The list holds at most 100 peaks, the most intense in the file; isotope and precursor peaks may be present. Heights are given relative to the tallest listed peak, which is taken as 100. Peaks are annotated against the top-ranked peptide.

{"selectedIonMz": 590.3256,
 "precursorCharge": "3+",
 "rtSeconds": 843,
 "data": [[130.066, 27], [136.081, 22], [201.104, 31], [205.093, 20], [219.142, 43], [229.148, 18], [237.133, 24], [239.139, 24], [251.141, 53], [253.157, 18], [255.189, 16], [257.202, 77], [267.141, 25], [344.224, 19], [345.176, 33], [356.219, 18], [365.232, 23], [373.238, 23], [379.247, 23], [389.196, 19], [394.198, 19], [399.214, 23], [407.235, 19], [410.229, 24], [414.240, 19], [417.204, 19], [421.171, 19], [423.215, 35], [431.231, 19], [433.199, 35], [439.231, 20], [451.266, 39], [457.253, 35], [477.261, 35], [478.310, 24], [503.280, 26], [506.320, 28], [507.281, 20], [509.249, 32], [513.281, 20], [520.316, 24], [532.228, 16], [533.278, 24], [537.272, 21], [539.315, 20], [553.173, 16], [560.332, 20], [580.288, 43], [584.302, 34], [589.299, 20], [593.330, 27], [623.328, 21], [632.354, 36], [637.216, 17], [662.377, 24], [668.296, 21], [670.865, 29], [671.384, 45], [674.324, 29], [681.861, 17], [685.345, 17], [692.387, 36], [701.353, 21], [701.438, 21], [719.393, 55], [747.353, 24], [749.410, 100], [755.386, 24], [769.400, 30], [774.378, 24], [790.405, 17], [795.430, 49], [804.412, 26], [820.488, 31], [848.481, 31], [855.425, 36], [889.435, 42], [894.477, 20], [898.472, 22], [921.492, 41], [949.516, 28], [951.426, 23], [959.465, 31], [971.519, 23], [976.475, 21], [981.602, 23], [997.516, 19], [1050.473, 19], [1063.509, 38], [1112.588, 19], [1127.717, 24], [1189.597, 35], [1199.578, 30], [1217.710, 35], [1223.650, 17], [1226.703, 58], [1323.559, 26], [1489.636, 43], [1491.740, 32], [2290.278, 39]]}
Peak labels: 719.393 y6, 921.492 y8, 632.354 y11++, 681.861 y12++, 407.235 b4, 506.320 b5, 692.387 b6, 749.410 b7, 848.481 b8, 949.516 b9, 623.328 y11-H2O++, 379.247 a4, 478.310 a5, 820.488 a8, 584.302 parent-H2O+++
Ranked matches:
1. GVLHVWGVTTEKSKEV (confidence 0.90)
Mods: none
Calculated mass: 1767.9519 Da
Mass error: +1.7 ppm
Bonds covered: 7 of 15
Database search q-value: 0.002
From protein: Interferon gamma receptor 1 (IFNGR1, P15260)
Stretches of unproven order: G1-H4, E11-V16

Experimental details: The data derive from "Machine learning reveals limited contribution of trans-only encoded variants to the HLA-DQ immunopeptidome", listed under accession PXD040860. Sample source (organism): Homo sapiens. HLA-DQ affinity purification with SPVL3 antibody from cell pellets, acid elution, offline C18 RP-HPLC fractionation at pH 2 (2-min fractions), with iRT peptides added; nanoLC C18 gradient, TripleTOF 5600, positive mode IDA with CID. Recorded for this sample: run type: fraction series; strain: IHW09013; material: HLA-homozygous B lymphoblastoid cells; medium: RPMI with 15% fetal bovine serum and sodium pyruvate; extract: HLA-DQ-bound peptides (SPVL3 antibody affinity eluate); fraction: RP-HPLC fraction 21. Undigested sample; no protease applied. The measurements were made on TripleTOF 5600.